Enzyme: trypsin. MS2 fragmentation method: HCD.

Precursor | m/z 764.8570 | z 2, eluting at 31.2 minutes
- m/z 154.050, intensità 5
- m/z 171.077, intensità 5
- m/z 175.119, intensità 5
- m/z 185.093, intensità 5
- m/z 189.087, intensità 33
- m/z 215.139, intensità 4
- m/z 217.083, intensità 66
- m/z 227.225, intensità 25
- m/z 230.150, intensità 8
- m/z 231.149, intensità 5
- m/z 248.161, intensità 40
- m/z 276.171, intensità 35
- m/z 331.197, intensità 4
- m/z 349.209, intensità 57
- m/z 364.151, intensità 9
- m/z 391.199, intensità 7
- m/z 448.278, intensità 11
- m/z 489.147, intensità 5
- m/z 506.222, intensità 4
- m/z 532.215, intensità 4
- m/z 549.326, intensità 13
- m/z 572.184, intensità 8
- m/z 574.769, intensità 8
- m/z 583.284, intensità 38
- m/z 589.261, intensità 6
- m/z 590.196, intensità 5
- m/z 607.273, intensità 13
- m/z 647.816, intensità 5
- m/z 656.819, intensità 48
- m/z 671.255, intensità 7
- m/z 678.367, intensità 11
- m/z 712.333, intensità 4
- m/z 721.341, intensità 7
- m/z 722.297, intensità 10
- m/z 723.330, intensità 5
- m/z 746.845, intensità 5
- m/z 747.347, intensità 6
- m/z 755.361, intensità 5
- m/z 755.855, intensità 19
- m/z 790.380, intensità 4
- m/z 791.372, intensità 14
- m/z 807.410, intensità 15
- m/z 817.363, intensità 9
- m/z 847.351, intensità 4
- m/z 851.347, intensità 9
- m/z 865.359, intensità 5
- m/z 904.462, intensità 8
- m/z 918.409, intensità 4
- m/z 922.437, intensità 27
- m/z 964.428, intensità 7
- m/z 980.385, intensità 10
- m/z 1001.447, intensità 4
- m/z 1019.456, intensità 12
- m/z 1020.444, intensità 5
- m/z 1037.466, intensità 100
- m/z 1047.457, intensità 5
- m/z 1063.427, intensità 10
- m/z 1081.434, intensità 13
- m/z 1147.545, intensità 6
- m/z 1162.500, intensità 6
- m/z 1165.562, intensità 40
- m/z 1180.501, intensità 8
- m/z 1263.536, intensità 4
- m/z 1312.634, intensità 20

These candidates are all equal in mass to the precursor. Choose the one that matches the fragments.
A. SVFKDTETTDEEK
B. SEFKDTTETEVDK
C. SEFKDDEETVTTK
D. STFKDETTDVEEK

Chosen: C (SEFKDDEETVTTK). In terms of matched b and y ions, the counts are 2 for A, 10 for B, 21 for C and 2 for D.

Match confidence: secure
Fragment ions: 189.087 -> a2, 217.083 -> b2, 230.150 -> y2-18, 248.161 -> y2, 276.171 -> internal FK, 331.197 -> y3-18, 349.209 -> y3, 364.151 -> b3, 391.199 -> internal FKD, 448.278 -> y4, 489.147 -> internal DDEE, 506.222 -> internal FKDD, 532.215 -> b9-18^2+, 549.326 -> y5, 574.769 -> y10-17^2+, 583.284 -> y10^2+, 589.261 -> b5-18, 607.273 -> b5, 647.816 -> y11-18^2+, 656.819 -> y11^2+, 678.367 -> y6, 712.333 -> y12-18^2+, 721.341 -> y12^2+, 722.297 -> b6, 755.855 -> parent-18^2+, 790.380 -> y7-17, 807.410 -> y7, 851.347 -> b7, 922.437 -> y8, 980.385 -> b8, 1019.456 -> y9-18, 1020.444 -> y9-17, 1037.466 -> y9, 1063.427 -> b9-18, 1081.434 -> b9, 1147.545 -> y10-18, 1162.500 -> b10-18, 1165.562 -> y10, 1180.501 -> b10, 1263.536 -> b11-18, 1312.634 -> y11